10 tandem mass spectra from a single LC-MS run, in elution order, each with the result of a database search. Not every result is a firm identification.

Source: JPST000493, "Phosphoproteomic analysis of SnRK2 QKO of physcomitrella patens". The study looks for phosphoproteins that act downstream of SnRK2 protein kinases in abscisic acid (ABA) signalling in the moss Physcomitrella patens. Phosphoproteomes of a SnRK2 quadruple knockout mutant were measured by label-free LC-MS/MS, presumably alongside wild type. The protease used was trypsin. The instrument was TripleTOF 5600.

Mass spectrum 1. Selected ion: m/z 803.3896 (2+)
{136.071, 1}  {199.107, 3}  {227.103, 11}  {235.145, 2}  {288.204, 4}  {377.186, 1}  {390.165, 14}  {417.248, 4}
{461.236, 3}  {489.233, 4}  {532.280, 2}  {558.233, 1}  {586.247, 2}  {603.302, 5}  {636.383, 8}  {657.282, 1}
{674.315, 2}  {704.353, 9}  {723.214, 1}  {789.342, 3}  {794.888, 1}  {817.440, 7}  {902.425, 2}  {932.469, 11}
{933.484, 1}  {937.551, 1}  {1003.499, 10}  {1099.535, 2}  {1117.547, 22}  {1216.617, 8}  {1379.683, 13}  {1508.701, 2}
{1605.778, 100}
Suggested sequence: AHS(+79.97)LGSRLSEAELR
Estimated probability: 50%
Alternatives: AHSLGS(+79.97)RLSEAELR (prob. 40%)
The peaks do not settle the modification site.
Precursor neutral mass: 1604.765 Da
Peak identities for the first candidate: 288.204 -> y2 +LR | 417.248 -> y3 +E | 704.353 -> y6 +SEA | 817.440 -> y7 +L | 789.342 -> b7 | 902.425 -> b8 +L | 1379.683 -> y12-H2O | 794.888 -> parent-NH3++ | 1605.778 -> parent

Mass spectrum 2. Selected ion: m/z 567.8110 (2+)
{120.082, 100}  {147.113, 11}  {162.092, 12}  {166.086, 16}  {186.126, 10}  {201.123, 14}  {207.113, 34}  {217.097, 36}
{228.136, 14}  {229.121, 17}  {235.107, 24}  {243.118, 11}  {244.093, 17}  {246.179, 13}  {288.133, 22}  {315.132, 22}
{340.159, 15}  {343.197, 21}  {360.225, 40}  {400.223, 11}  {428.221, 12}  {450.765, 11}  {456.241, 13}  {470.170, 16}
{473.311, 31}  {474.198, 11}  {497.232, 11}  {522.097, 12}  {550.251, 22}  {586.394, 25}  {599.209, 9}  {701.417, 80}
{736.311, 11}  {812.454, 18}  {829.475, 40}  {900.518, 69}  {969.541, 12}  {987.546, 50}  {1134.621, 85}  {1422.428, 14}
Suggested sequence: FSAQDIINVK
Estimated probability: 99%
Theoretical neutral mass: 1133.6081 Da
Precursor neutral mass: 1133.607 Da
Peak identities: 147.113 -> y1 +K | 246.179 -> y2 +V | 360.225 -> y3 +N | 473.311 -> y4 +I | 586.394 -> y5 +I | 701.417 -> y6 +D | 829.475 -> y7 +Q | 900.518 -> y8 +A | 450.765 -> y8++ | 987.546 -> y9 +S | 235.107 -> b2 +FS | 343.197 -> y3-NH3 | 812.454 -> y7-NH3 | 969.541 -> y9-H2O | 217.097 -> b2-H2O | 288.133 -> b3-H2O | 207.113 -> a2 | 1134.621 -> parent | 228.136 -> int. IN | 244.093 -> int. QD | 315.132 -> int. AQD | 120.082 -> Imm-F

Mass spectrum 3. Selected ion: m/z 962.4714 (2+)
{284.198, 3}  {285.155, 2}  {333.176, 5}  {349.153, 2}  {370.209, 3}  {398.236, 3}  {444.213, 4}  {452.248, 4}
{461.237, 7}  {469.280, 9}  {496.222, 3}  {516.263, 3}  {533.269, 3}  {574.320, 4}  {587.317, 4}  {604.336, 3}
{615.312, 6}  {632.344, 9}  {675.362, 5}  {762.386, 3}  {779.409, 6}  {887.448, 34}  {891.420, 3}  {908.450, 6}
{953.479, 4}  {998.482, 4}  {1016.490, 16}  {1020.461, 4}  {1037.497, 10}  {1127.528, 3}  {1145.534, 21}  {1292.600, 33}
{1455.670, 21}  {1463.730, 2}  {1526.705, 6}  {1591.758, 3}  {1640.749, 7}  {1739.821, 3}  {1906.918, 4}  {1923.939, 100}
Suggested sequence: ALVNAYFEEPDTIQGEK
Estimated probability: 99%
Theoretical neutral mass: 1922.9262 Da
Precursor neutral mass: 1922.928 Da
Peak identities: 333.176 -> y3 +GEK | 461.237 -> y4 +Q | 574.320 -> y5 +I | 675.362 -> y6 +T | 887.448 -> y8 +PD | 1016.490 -> y9 +E | 1145.534 -> y10 +E | 1292.600 -> y11 +F | 1455.670 -> y12 +Y | 1526.705 -> y13 +A | 1640.749 -> y14 +N | 1739.821 -> y15 +V | 284.198 -> b3 +ALV | 398.236 -> b4 +N | 469.280 -> b5 +A | 632.344 -> b6 +Y | 779.409 -> b7 +F | 908.450 -> b8 +E | 1037.497 -> b9 +E | 1463.730 -> b13 | 1591.758 -> b14 +Q | 444.213 -> y4-NH3 | 998.482 -> y9-H2O | 1127.528 -> y10-H2O | 452.248 -> b5-NH3 | 615.312 -> b6-NH3 | 762.386 -> b7-NH3 | 891.420 -> b8-NH3 | 1020.461 -> b9-NH3 | 953.479 -> parent-H2O++ | 1923.939 -> parent | 285.155 -> int. VNA | 349.153 -> int. NAY | 496.222 -> int. NAYF

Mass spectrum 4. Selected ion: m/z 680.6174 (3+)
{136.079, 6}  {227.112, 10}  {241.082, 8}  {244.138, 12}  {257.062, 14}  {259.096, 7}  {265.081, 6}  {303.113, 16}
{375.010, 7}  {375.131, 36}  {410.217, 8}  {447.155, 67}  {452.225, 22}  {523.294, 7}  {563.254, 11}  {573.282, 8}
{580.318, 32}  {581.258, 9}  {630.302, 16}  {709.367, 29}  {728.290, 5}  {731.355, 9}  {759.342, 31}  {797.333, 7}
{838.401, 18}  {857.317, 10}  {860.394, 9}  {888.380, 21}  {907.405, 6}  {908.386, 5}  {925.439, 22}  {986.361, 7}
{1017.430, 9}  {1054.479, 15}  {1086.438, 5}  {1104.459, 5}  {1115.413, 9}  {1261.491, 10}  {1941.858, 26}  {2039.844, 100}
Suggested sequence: SRPS(+79.97)YGEEESEEGGYRK
Estimated probability: 98%
Theoretical neutral mass: 2038.8269 Da
Precursor neutral mass: 2038.830 Da
Peak identities: 523.294 -> y4 | 580.318 -> y5 +G | 709.367 -> y6 +E | 838.401 -> y7 +E | 925.439 -> y8 +S | 1054.479 -> y9 +E | 244.138 -> b2 +SR | 728.290 -> b6 | 857.317 -> b7 +E | 986.361 -> b8 +E | 1115.413 -> b9 +E | 227.112 -> b2-NH3 | 410.217 -> b4-H3PO4 | 573.282 -> b5-H3PO4 | 630.302 -> b6-H3PO4 | 759.342 -> b7-H3PO4 | 888.380 -> b8-H3PO4 | 1017.430 -> b9-H3PO4 | 1104.459 -> b10-H3PO4 | 2039.844 -> parent

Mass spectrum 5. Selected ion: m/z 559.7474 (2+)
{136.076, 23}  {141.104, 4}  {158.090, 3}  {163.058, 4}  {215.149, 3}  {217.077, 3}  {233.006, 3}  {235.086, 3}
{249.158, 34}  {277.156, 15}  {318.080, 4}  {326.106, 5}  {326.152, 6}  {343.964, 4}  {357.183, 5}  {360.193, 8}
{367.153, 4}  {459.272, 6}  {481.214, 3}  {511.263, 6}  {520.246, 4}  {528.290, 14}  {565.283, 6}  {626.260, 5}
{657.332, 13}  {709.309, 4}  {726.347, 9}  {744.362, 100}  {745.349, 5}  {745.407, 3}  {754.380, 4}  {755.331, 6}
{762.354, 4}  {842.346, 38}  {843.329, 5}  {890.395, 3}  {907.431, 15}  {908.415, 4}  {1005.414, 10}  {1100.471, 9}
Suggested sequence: LYSES(+79.97)VNAR
Estimated probability: 99%
Theoretical neutral mass: 1117.4805 Da
Precursor neutral mass: 1117.480 Da
Peak identities: 360.193 -> y3 +NAR | 459.272 -> y4 +V | 626.260 -> y5 +S(+79.97) | 842.346 -> y7 +SE | 1005.414 -> y8 +Y | 277.156 -> b2 +LY | 158.090 -> y1-NH3 | 528.290 -> y5-H3PO4 | 657.332 -> y6-H3PO4 | 744.362 -> y7-H3PO4 | 907.431 -> y8-H3PO4 | 249.158 -> a2 | 136.076 -> Imm-Y

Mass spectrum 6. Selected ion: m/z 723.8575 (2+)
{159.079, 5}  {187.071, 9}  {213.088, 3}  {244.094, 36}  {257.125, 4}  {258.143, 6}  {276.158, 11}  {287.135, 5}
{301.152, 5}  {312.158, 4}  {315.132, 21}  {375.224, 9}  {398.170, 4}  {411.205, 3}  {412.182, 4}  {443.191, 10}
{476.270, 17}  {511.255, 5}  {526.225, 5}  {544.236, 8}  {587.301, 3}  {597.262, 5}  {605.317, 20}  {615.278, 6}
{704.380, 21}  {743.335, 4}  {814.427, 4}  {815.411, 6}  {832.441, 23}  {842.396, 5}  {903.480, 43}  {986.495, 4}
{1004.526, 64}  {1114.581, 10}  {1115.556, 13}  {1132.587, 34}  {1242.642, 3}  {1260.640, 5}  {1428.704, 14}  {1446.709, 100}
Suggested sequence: (-17.03)-QDQLFEQVTVEK
Estimated probability: 70%
Alternatives: (-17.03)-QDQLFQEVTVEK (prob. 20%)
Two adjacent residues could be the other way round.
Precursor neutral mass: 1445.700 Da
Peak identities for the first candidate: 276.158 -> y2 +EK | 375.224 -> y3 +V | 476.270 -> y4 +T | 832.441 -> y7 +EQV | 615.278 -> b5 | 258.143 -> y2-H2O | 814.427 -> y7-H2O | 815.411 -> y7-NH3 | 597.262 -> b5-H2O | 1446.709 -> parent

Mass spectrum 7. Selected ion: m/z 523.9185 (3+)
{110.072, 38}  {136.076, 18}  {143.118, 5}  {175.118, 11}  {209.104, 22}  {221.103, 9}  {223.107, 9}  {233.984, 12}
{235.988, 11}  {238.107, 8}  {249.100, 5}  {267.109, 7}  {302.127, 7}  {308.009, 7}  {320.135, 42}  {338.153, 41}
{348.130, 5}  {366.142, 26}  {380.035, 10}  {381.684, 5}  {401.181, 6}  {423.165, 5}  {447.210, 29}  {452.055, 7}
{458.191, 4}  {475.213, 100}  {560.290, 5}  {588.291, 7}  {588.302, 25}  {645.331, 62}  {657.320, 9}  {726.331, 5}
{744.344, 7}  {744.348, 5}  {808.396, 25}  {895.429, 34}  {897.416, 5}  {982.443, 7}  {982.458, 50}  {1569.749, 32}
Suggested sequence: HAEHISSYGLGNER
Estimated probability: 99%
Theoretical neutral mass: 1568.7332 Da
Precursor neutral mass: 1568.734 Da
Peak identities: 175.118 -> y1 +R | 588.302 -> y5 | 645.331 -> y6 +G | 808.396 -> y7 +Y | 895.429 -> y8 +S | 982.458 -> y9 +S | 209.104 -> b2 +HA | 475.213 -> b4 +EH | 238.107 -> b4++ | 588.291 -> b5 +I | 381.684 -> b7++ +SS | 982.443 -> b9 +YG | 401.181 -> y3-NH3 | 320.135 -> b3-H2O | 657.320 -> b6-H2O | 744.344 -> b7-H2O | 447.210 -> a4 | 1569.749 -> parent | 249.100 -> int. EH-H2O | 267.109 -> int. EH | 110.072 -> Imm-H | 136.076 -> Imm-Y

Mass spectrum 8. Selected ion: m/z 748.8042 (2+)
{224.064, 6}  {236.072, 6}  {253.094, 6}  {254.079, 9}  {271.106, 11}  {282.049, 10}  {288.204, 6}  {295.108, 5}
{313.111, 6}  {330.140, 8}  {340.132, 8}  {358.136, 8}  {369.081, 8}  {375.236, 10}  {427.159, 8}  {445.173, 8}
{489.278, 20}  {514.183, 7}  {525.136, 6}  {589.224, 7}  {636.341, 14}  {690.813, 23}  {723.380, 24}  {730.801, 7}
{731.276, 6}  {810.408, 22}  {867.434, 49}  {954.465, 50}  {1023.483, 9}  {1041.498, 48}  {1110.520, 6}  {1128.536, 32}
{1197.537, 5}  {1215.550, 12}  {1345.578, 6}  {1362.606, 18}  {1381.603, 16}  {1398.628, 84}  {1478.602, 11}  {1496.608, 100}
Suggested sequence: S(+79.97)NSSSSGSSFNSLR
Estimated probability: 85%
Alternatives: SNS(+79.97)SSSGSSFNSLR (prob. 10%)
The peaks do not settle the modification site.
Theoretical neutral mass: 1495.5940 Da
Precursor neutral mass: 1495.594 Da
Peak identities for the first candidate: 288.204 -> y2 +LR | 375.236 -> y3 +S | 489.278 -> y4 +N | 636.341 -> y5 +F | 723.380 -> y6 +S | 810.408 -> y7 +S | 867.434 -> y8 +G | 954.465 -> y9 +S | 1041.498 -> y10 +S | 1128.536 -> y11 +S | 282.049 -> b2 +S(+79.97)N | 369.081 -> b3 +S | 1023.483 -> y10-H2O | 1110.520 -> y11-H2O | 271.106 -> b3-H3PO4 | 358.136 -> b4-H3PO4 | 445.173 -> b5-H3PO4 | 525.136 -> b5-H2O | 589.224 -> b7-H3PO4 | 1496.608 -> parent

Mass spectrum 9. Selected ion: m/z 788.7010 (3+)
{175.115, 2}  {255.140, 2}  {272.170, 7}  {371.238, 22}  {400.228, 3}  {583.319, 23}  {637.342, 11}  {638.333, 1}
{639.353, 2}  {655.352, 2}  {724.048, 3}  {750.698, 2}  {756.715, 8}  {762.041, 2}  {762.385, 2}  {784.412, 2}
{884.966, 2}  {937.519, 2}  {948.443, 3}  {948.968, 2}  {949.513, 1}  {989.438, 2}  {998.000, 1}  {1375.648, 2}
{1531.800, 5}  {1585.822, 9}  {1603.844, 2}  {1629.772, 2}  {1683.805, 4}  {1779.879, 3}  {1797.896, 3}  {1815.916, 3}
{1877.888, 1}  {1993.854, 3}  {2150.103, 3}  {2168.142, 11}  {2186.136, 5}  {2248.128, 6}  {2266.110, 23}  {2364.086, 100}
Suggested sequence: VGSRPGT(+79.97)PGGVSSRPQT(+79.97)PDVPR
Estimated probability: 50%
Alternatives: VGSRPGTPGGVS(+79.97)SRPQT(+79.97)PDVPR (prob. 20%); VGSRPGTPGGVSS(+79.97)RPQT(+79.97)PDVPR (prob. 15%); something else (prob. 15%)
The peaks do not settle the modification site.
Precursor neutral mass: 2363.081 Da
Peak identities for the first candidate: 272.170 -> y2 +PR | 371.238 -> y3 +V | 583.319 -> y5 +PD | 989.438 -> y8 +PQT(+79.97) | 1629.772 -> y15 | 400.228 -> b4 | 1375.648 -> b14 | 1993.854 -> b19 | 255.140 -> y2-NH3 | 1531.800 -> y15-H3PO4 | 637.342 -> b7-H3PO4 | 1683.805 -> b17-H3PO4 | 948.443 -> b19-H3PO4++ | 2364.086 -> parent

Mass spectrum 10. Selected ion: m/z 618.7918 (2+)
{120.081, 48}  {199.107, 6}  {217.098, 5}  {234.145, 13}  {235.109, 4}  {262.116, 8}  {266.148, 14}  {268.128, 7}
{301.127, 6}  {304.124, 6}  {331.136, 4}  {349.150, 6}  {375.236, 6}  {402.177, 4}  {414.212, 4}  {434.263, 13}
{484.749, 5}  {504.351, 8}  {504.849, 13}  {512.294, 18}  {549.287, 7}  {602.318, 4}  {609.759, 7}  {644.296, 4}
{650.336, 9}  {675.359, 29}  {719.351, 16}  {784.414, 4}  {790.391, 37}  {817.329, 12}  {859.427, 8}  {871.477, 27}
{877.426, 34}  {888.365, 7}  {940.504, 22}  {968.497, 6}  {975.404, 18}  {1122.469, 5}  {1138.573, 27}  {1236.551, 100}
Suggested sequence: TPS(+79.97)PVYHLSR
Estimated probability: 98%
Theoretical neutral mass: 1235.5700 Da
Precursor neutral mass: 1235.569 Da
Peak identities: 375.236 -> y3 +LSR | 512.294 -> y4 +H | 675.359 -> y5 +Y | 871.477 -> y7 +PV | 199.107 -> b2 +TP | 940.504 -> y8-H3PO4 | 268.128 -> b3-H3PO4